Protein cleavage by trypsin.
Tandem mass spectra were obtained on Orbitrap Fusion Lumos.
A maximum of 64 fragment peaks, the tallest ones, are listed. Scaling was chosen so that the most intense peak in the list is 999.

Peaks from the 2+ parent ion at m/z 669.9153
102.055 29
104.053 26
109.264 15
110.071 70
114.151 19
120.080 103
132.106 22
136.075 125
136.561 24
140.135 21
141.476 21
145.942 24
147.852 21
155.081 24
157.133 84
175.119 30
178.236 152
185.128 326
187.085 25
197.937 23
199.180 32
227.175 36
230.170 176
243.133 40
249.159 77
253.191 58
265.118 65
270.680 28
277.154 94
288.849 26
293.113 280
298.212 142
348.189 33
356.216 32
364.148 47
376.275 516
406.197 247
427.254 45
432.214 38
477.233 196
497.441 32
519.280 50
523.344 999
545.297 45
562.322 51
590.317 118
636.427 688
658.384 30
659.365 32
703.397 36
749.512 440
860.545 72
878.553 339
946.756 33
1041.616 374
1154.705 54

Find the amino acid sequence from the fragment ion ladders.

With m/z 669.9153 and charge 2+, the precursor has a neutral mass of 1337.816 Da.

Stepping through the y ions from the C-terminus, beginning from water plus a proton (19.018):
y1 376.275: +357.257 = K(+229.16)
y2 523.344: +147.069 = F
y3 636.427: +113.083 = L/I
y4 749.512: +113.085 = L/I
y5 878.553: +129.041 = E
y6 1041.616: +163.063 = Y
y7 1154.705: +113.089 = L/I
Difference between MH+ and the last y ion: 184.12 = a gap, perhaps A + L/I

Take a proton (1.007) as the start and read the b series from the N-terminus:
b2 185.128: +184.121 = a gap, perhaps A + L/I
b3 298.212: +113.084 = L/I
b5 590.317: +292.105 = a gap, perhaps E + Y
b6 703.397: +113.080 = L/I
Step from the final b ion to the whole peptide (MH+ - H2O): 617.42 = a gap of unknown composition

Partial sequence: {184.121}LYELLFK(tmt). L = Leu or Ile.

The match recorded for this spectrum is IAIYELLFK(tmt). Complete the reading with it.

Gap 184.121 -> IA (184.121)
The whole peptide comes to 1337.816 Da, against 1337.816 measured.

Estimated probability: 0.99
Peak identities:
m/z 523.34: y_2
m/z 636.43: y_3
m/z 376.28: y_1
m/z 749.51: y_4
m/z 1041.62: y_6
m/z 878.55: y_5
m/z 185.13: b_2
m/z 293.11: YE internal
m/z 406.20: IYE internal
m/z 477.23: AIYE internal
m/z 230.17: cleaved tag
m/z 298.21: b_3
m/z 136.08: Y immonium
m/z 590.32: b_5
m/z 120.08: F immonium
m/z 277.15: IY internal
m/z 157.13: a_2
m/z 249.16: IY-CO internal
m/z 860.55: y_5-H2O
m/z 265.12: YE-CO internal
m/z 1154.71: y_7
m/z 562.32: a_5
m/z 519.28: IYEL internal
m/z 243.13: EL internal
m/z 227.18: LL internal
m/z 703.40: b_6
m/z 348.19: AIY internal
m/z 356.22: ELL internal
m/z 199.18: LL-CO internal
m/z 102.06: E immonium